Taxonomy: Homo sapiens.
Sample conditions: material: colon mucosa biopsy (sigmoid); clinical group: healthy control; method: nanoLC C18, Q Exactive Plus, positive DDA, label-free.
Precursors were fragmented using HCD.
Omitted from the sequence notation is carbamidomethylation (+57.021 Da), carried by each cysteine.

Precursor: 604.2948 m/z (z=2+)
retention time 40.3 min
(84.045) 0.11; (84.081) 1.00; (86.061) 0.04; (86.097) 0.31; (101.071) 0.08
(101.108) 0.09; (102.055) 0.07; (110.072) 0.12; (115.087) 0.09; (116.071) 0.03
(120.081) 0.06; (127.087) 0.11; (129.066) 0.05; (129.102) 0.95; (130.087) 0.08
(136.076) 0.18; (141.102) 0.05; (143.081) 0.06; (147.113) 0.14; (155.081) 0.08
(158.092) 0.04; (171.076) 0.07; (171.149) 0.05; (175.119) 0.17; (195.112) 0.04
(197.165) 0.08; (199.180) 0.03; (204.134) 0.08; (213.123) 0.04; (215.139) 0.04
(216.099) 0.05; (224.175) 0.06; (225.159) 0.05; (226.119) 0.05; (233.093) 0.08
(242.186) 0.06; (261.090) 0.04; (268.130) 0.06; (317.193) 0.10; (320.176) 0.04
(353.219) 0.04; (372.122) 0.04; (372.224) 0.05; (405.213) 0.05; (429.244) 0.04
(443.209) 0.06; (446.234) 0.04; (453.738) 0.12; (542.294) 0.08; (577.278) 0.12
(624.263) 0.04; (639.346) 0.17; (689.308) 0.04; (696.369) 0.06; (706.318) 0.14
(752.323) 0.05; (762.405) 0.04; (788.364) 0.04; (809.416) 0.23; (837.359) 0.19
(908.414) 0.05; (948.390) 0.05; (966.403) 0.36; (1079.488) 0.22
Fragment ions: y1+ = 175.12, y3+ = 317.19, y4+ = 446.23, y5+ = 577.28, y6+ = 706.32, y7+ = 837.36, y8+ = 966.40, y9+ = 1079.49, b2+ = 242.19, y1-NH3+ = 158.09, y8-H2O+ = 948.39, b2-H2O+ = 224.18, b2-NH3+ = 225.16, b3-H2O+ = 353.22, a1+ = 101.11, imm(E-H2O) = 84.05, imm(K-NH3) = 84.08, imm(L/I) = 86.10, imm(E) = 102.06
Ranked matches:
- KLEMEMEAAR [firm]
PTMs: none
Elemental formula: C49H86N14O17S2
Theoretical neutral mass: 1206.5737 Da
Error: +1.1 ppm
Intensity explained: 44%
Cleavages seen: 8 of 9
Protein: Non-POU domain-containing octamer-binding protein (NONO, Q15233)
Location: 295-304
Neutral mass: 1206.575 Da
Order not shown by the fragments: none